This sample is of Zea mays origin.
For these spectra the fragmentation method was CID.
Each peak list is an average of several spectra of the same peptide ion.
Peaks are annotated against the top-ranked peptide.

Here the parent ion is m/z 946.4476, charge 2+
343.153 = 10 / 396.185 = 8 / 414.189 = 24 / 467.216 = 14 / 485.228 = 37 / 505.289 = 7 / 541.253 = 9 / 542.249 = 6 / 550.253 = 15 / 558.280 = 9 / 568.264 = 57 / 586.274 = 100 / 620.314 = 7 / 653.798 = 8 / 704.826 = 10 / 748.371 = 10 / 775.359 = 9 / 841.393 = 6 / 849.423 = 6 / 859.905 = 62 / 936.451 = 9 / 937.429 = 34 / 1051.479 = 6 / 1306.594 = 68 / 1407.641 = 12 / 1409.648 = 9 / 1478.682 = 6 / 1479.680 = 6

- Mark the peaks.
  505.289 (y(5)) | 620.314 (y(6) +D) | 748.371 (y(8) +GA) | 849.423 (y(9) +T) | 936.451 (y(10) +S) | 1051.479 (y(11) +D) | 1306.594 (y(14) +PSA) | 653.798 (y(14)^2) | 1407.641 (y(15) +T) | 1478.682 (y(16) +A) | 775.359 (y(17)^2 +A) | 343.153 (b(4)) | 414.189 (b(5) +A) | 485.228 (b(6) +A) | 586.274 (b(7) +T) | 841.393 (b(10) +PSA) | 396.185 (b(5)-18) | 467.216 (b(6)-18) | 568.264 (b(7)-18) | 558.280 (a(7)) | 937.429 (precursor-18^2) | 1479.680 (y(16)+i)

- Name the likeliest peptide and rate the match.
  SSPAAATPSADSTGADSTAVK
How sure: 99%

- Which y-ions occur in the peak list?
  y5, y6, y8, y9, y10, y11, y14, y15, y16 and y17.